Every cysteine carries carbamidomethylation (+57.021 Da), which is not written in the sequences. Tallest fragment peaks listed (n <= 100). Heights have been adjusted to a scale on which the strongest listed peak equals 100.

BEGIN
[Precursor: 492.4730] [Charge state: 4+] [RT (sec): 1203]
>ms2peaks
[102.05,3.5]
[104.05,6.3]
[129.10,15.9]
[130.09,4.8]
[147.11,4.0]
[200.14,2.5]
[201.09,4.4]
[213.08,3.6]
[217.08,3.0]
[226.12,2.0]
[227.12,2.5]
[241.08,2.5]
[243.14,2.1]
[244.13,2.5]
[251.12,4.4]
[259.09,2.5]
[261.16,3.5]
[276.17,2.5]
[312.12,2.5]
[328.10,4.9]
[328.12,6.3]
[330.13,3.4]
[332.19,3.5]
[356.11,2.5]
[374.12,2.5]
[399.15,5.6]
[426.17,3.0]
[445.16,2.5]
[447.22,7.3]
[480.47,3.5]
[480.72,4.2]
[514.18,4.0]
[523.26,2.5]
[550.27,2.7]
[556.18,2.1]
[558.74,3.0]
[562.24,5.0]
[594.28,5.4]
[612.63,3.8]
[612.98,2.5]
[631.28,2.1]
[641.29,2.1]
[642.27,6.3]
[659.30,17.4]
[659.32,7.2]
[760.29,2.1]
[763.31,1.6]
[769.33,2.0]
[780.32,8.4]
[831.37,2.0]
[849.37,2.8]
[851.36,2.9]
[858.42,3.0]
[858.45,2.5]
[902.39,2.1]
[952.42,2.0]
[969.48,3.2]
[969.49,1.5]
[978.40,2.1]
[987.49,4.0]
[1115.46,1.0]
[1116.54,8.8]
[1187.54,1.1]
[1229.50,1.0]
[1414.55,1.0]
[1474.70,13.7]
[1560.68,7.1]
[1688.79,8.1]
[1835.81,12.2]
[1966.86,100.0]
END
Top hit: MFKDEEAEEAKPDDANK, 99%
Elemental formula: C82H127N21O33S
Error: +0.2 ppm
Share of listed intensity explained: 64%
Bond coverage: 13 of 16
Neutral mass: 1965.863 Da
Residues whose order the peaks leave open: D4-E6, A10-K11
What each peak is:
  1966.86 precursor
  659.30 y6
  129.10 y1-18
  1835.81 y16
  780.32 b6
  1688.79 y15
  447.22 y4
  1560.68 y14
  104.05 imm. M
  642.27 y6-17
  399.15 internal-PDDA
  594.28 y11^2+
  562.24 y5
  251.12 a2
  987.49 y9
  147.11 y1
  261.16 y2
  332.19 y3
  102.05 imm. E
  330.13 internal-EEA
  858.42 y8
  851.36 b7
  244.13 y2-17
  243.14 y2-18
  641.29 y6-18
  902.39 b16-17^2+
  1187.54 y11

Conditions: The sample was digested using trypsin.